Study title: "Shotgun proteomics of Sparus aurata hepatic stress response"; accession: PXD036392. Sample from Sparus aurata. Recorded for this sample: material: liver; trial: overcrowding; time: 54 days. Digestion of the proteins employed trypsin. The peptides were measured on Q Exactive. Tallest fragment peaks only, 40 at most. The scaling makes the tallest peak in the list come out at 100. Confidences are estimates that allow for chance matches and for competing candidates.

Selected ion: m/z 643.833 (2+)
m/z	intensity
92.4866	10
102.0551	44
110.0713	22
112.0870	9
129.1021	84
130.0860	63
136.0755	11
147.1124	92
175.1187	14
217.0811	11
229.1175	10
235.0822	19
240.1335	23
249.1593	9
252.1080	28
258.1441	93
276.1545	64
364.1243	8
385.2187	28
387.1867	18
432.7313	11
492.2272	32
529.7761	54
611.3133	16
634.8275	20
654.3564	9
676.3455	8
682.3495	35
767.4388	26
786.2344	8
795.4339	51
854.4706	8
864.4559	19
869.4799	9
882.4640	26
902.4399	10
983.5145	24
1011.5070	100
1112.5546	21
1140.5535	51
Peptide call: IDRPEAISEEK - confident
Calculated mass: 1285.6514 Da
Explained intensity: 87%
Protein: small monomeric GTPase (sar1b, A0A671XXS5)
Organism: Sparus aurata
Measured neutral mass: 1285.651 Da
Residues the ladder does not order: I1-D2, P4-E5
Matched peaks:
immonium E 102.0551
immonium R-NH3 112.0870
y1-H2O+ 129.1021
y1-NH3+ 130.0860
y1+ 147.1124
int SE 217.0811
b2+ 229.1175
y2-H2O+ 258.1441
y2+ 276.1545
b3+ 385.2187
y3-H2O+ 387.1867
b8-H2O++ 432.7313
y4+ 492.2272
y9++ 529.7761
b5+ 611.3133
p-H2O++ 634.8275
a6+ 654.3564
y6+ 676.3455
b6+ 682.3495
a7+ 767.4388
b7+ 795.4339
a8+ 854.4706
b8-H2O+ 864.4559
b8+ 882.4640
y8+ 902.4399
a9+ 983.5145
b9+ 1011.5070
a10+ 1112.5546
b10+ 1140.5535